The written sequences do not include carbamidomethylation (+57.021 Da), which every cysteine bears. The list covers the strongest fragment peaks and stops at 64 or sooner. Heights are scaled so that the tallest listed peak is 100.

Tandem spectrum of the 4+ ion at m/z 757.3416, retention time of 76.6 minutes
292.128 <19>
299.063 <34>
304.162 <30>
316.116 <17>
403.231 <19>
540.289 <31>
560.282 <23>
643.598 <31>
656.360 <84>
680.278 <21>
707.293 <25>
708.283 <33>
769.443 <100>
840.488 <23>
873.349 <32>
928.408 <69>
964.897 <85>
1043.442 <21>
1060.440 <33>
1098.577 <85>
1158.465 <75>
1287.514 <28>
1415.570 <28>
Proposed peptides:
1. KEGEIVLAGSNPSAEEGAEDDGSDEHVER - 0.90
Mods: none
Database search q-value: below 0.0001
Source protein: Translationally-controlled tumor protein homolog (tct-1, Q93573)
Residues: 38-66
Taxon: Caenorhabditis elegans
Neutral mass: 3025.337 Da
Residues the ladder does not order: K1-V6, G9-N11, P12-E16, G17-A18, G22-E25, E28-R29
Labelled peaks:
292.128 <19> n/a
299.063 <34> n/a
304.162 <30> y2
316.116 <17> internal EGE
403.231 <19> y3
540.289 <31> y4
560.282 <23> n/a
643.598 <31> y18+++
656.360 <84> b6
680.278 <21> n/a
707.293 <25> n/a
708.283 <33> y13++
769.443 <100> b7
840.488 <23> b8
873.349 <32> n/a
928.408 <69> y8
964.897 <85> y18++
1043.442 <21> y9
1060.440 <33> n/a
1098.577 <85> b11
1158.465 <75> y10
1287.514 <28> y11
1415.570 <28> y13

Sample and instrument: Species: Caenorhabditis elegans. The sample: material: whole animals, neuronal proteins labelled by TurboID; genotype: pan-neuronal pkc-1(A160E) gain of function; pan-neuronal TurboID; time: young adult; extract: streptavidin-enriched proteins, total peptides. Proteolysis: trypsin. MS/MS on Q Exactive HF, fragmentation by HCD.